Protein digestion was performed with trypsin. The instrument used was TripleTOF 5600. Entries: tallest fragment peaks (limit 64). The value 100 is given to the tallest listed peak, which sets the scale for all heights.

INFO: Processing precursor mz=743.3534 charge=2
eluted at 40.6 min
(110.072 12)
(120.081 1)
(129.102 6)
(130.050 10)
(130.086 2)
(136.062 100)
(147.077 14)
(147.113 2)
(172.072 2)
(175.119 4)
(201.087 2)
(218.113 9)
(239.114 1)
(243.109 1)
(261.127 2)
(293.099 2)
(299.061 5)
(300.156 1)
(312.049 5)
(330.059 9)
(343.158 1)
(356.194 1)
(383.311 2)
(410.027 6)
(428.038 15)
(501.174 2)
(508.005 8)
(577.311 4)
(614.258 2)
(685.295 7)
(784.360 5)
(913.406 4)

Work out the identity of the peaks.
- y1, 147.077
- y2, 218.113
- b2, 239.114
- b4, 501.174
- b5, 614.258
- b6, 685.295
- b7, 784.360
- b8, 913.406
- y1-17, 130.050
- y2-17, 201.087
- internal-AGN, 243.109
- internal-DIA, 300.156
- internal-AGNL, 356.194
- Imm-H, 110.072

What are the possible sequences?
#1 HTM(ox)DIAVEAGNLAQ - secure

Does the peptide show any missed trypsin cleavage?
None.

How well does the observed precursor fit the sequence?
Calculation gives m/z 743.3537, hence an error of -0.5 ppm.

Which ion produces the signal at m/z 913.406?
That's b8 at m/z 913.406, in other words the first 8 residues (HTMDIAVE), charge 1+.